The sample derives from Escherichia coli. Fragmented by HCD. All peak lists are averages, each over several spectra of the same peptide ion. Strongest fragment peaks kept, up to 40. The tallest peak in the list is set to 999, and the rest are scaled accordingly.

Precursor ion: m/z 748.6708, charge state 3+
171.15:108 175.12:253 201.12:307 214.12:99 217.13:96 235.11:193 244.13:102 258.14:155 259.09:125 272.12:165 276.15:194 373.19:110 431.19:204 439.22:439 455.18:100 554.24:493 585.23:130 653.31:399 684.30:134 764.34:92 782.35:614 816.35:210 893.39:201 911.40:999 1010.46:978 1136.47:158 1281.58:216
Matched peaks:
* 276.15 = y2 +EK
* 439.22 = y3 +Y
* 554.24 = y4 +D
* 653.31 = y5 +V
* 782.35 = y6 +E
* 911.40 = y7 +E
* 1010.46 = y8 +V
* 1281.58 = y11 +N[+0.9840]GV
* 214.12 = b2 +VN
* 816.35 = b8
* 258.14 = y2-H2O
* 764.34 = y6-H2O
* 893.39 = y7-H2O
* 684.30 = b7-NH3
* 259.09 = int(EE)
* 272.12 = int(N[+0.9840]GV)
* 373.19 = int(GPFA)
* 431.19 = int(PFAD)
Interpretation: VNDGPFADFN[+0.9840]GVVEEVDYEK
Posterior probability: 0.99
Modifications: deamidation on N10
Elemental formula: C100H142N22O37
Monoisotopic mass: 2242.9906 Da
From protein: Transcription termination/antitermination protein NusG (nusG, P0AFG0)